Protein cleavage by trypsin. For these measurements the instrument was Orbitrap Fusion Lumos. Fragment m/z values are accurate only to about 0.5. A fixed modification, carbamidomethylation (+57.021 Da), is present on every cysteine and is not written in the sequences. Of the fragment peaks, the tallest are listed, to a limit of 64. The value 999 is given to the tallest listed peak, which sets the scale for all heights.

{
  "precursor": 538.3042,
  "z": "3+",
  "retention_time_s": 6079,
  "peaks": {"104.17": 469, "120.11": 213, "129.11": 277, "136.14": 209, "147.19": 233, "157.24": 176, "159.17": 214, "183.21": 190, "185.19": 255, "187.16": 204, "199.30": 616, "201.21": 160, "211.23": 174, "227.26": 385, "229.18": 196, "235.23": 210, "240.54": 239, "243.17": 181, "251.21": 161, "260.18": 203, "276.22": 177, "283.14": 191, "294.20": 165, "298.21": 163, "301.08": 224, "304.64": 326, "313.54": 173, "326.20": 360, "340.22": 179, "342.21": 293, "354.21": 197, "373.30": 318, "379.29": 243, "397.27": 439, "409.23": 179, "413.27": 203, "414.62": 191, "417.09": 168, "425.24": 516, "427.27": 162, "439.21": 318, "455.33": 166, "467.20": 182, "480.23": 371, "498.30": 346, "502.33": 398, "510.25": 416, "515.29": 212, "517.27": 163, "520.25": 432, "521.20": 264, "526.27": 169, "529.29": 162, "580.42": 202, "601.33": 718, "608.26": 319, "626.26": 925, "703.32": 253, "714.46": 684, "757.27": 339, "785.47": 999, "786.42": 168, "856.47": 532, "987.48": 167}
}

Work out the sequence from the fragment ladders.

For the precursor at m/z 538.3042 in charge state 3+, the neutral mass is 1611.891 Da.

Starting from water plus a proton (19.018), the y series reads from the C-terminus:
y1 147.19: +128.17 = K/Q
y2 260.18: +112.99 = L/I
y3 373.30: +113.12 = L/I
y4 502.33: +129.03 = E
y5 601.33: +99.00 = V
y6 714.46: +113.13 = L/I
y7 785.47: +71.01 = A
y8 856.47: +71.00 = A
y9 987.48: +131.01 = M
Going from the last y ion to the whole peptide (MH+): 625.42 = residues left unassigned

In the b series, reading runs from the N-terminus and begins at a proton (1.007):
b2 211.23: +210.22 = tentatively L/I + P, order unknown
b3 326.20: +114.97 = D
b4 397.27: +71.07 = A
b5 498.30: +101.03 = T
b6 626.26: +127.96 = K/Q
b7 757.27: +131.01 = M

The steps fix (210.22 Da)DAT(K/Q)MAALVELL(K/Q), where a mass stands for residues that they leave open. Each L may be isoleucine.

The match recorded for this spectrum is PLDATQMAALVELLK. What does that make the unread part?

Gap 210.22 -> PL (210.137)
Calculated mass 1611.891 Da; observed 1611.891 Da.

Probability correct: 99%
Identified fragments:
ion	m/z
immonium M	104.17
y1-H2O+	129.11
y1+	147.19
a2+	183.21
y3++	187.16
b2+	211.23
y2-NH3+	243.17
y2+	260.18
a3+	298.21
b3+	326.20
y3+	373.30
b7++	379.29
b4+	397.27
b8++	414.62
b5-H2O+	480.23
b5+	498.30
y4+	502.33
y5+	601.33
b6-H2O+	608.26
b6+	626.26
y6+	714.46
b7+	757.27
y7+	785.47
y7+ iso1	786.42
y8+	856.47
y9+	987.48